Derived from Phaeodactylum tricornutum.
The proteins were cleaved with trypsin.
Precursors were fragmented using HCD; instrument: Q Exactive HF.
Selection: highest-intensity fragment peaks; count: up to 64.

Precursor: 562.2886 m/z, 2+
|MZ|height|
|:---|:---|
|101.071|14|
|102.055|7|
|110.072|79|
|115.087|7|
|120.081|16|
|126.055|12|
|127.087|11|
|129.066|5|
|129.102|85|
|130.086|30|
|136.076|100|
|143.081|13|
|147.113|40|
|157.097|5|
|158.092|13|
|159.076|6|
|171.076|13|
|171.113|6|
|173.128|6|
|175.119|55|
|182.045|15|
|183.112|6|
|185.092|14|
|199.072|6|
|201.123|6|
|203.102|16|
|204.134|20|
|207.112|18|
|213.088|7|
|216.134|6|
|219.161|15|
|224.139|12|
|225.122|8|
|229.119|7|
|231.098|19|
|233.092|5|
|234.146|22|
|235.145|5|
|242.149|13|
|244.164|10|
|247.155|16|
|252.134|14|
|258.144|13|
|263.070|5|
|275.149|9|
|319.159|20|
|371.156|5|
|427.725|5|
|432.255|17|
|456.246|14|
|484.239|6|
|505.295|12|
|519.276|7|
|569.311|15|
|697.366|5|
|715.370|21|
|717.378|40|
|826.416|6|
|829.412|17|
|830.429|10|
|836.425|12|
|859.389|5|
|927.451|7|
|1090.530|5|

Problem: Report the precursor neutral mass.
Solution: 1122.563 Da, found by subtracting 1.00728 from the m/z and multiplying the difference by 2.

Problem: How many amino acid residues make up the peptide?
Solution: Residues: 10.

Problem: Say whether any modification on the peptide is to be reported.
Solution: Yes. What should be reported: acetylation on the N-terminus.

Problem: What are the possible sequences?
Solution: [+42.0106]-QVHPDTGISK
ID confidence: 85%

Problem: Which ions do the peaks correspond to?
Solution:
- 129.102: y1-18
- 110.072: Imm-H
- 147.113: y1
- 717.378: y7
- 130.086: y1-17
- 234.146: y2
- 101.071: Imm-Q
- 252.134: b2-18
- 143.081: a1
- 258.144: int GIS
- 242.149: a2
- 171.076: b1
- 505.295: y5
- 836.425: y8-18
- 484.239: int PDTGI
- 216.134: y2-18
- 427.725: y8^2
- 371.156: int PDTG

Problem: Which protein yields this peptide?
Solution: Histone H2B (PTTT1_LOCUS53514, A0A8J9X8R4), residues 39 to 48.

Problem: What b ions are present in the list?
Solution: b1.

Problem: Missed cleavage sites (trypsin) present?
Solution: Zero missed sites.